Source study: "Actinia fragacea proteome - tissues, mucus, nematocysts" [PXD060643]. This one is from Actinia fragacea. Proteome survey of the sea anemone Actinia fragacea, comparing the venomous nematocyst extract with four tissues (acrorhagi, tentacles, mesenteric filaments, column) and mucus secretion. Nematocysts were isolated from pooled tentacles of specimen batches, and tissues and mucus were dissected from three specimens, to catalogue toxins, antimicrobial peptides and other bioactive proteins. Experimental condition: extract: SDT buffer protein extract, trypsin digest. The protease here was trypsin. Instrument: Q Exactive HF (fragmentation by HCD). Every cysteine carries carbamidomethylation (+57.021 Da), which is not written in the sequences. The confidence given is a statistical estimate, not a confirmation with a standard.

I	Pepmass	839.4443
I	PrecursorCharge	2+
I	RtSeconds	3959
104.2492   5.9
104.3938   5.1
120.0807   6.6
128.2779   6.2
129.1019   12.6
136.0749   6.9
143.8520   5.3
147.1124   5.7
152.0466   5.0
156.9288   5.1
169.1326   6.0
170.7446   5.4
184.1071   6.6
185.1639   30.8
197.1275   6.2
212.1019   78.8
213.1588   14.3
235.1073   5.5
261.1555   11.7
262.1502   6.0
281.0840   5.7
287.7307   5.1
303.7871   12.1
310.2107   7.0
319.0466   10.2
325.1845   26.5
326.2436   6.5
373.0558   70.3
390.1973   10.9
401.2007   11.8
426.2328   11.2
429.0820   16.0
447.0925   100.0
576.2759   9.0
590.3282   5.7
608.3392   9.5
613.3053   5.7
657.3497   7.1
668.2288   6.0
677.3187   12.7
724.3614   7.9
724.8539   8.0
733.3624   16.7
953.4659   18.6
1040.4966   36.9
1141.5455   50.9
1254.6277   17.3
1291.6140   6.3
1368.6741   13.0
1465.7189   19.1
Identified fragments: y1 +K = 147.1124, y2 +N = 261.1555, y3 +E = 390.1973, y4 +W = 576.2759, y5 +T = 677.3187, y7 +IY = 953.4659, y8 +S = 1040.4966, y9 +T = 1141.5455, y10 +I = 1254.6277, y11 +N = 1368.6741, y12 +P = 1465.7189, y12++ = 733.3624, b2 +VI = 213.1588, b3 +P = 310.2107, y1-H2O = 129.1019, y12-H2O++ = 724.3614, y12-NH3++ = 724.8539, a2 = 185.1639, int. IPN = 325.1845, int. PNIT = 426.2328, Imm-Y = 136.0749
Match: VIPNITSIYTWENK
Confidence: confident, 99%
Alternative assignments: nothing close
Modified residues: none | Calculated mass: 1676.8774 Da | Mass error: -2.0 ppm | Share of listed intensity explained: 45% | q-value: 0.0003 | Protein match: Protein CutA homolog (LOC116297729, A0A6P8I2X6) | Termini: one end was not made by the enzyme